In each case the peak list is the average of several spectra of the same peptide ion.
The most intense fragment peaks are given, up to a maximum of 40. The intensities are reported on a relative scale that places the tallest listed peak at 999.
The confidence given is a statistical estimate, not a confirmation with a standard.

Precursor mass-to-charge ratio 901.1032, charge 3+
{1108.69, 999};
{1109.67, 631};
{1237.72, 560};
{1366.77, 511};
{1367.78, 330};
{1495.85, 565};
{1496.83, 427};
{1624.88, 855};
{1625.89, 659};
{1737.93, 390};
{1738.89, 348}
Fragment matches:
m/z 1108.69: y10
m/z 1237.72: y11 +E
m/z 1366.77: y12 +E
m/z 1495.85: y13 +E
m/z 1624.88: y14 +E
m/z 1737.93: y15 +I
m/z 1109.67: y10 isotope
m/z 1367.78: y12 isotope
m/z 1496.83: y13 isotope
m/z 1625.89: y14 isotope
m/z 1738.89: y15 isotope
What it could be:
- SGAGAGASEYLIEEEEGLNEHNVVVK - possible

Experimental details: Sample organism: Zea mays. Fragmentation mode: HCD. Fragments were measured at unit resolution, so match them within 0.5 m/z.